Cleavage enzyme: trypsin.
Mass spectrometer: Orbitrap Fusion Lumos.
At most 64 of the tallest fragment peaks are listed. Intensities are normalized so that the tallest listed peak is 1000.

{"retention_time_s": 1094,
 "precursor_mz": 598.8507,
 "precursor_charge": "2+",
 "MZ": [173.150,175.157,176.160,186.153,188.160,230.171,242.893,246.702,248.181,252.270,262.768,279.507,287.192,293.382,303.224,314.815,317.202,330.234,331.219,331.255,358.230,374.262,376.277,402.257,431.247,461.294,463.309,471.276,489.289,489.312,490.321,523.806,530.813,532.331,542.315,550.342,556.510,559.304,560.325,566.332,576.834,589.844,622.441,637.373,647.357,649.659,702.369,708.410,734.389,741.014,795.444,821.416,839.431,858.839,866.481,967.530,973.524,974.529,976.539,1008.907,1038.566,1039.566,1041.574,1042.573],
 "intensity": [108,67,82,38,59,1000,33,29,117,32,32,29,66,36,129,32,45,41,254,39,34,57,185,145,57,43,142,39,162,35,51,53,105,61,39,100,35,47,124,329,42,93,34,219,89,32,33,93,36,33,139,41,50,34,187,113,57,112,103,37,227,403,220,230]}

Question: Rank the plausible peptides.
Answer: [+229.1629]-TASASSSK[+229.1629]
Confidence: 99%

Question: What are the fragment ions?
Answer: 376.277 y1, 463.309 y2, 550.342 y3, 637.373 y4, 708.410 y5, 795.444 y6, 866.481 y7, 331.219 b1, 402.257 b2, 489.289 b3, 560.325 b4, 647.357 b5, 734.389 b6, 821.416 b7, 532.331 y3-H2O, 471.276 b3-H2O, 542.315 b4-H2O, 303.224 a1, 374.262 a2, 461.294 a3, 589.844 precursor-H2O++, 230.171 intact tag

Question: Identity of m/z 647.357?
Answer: m/z 647.357 corresponds to b5, i.e. the first 5 residues (TASAS), charge 1+.